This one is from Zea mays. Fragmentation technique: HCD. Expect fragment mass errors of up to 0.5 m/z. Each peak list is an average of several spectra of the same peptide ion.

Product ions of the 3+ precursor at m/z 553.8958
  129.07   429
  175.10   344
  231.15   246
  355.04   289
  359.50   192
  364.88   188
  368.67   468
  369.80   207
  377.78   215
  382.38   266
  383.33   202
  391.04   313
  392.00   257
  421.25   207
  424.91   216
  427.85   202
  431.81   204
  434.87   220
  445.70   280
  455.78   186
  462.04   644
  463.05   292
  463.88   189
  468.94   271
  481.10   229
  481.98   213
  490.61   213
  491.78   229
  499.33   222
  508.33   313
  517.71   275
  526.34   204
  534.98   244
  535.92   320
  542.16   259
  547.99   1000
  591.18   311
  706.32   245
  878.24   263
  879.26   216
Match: EEEKEHGDDEASER
Probability: 99%
Cleavages seen: 8 of 13
Matched peaks: 175.10 = y1, 391.04 = y3, 424.91 = y11+++, 462.04 = y4, 508.33 = y9++, 526.34 = b9-H2O++, 534.98 = b9++, 547.99 = precursor-H2O+++, 591.18 = y5, 706.32 = y6, 878.24 = y8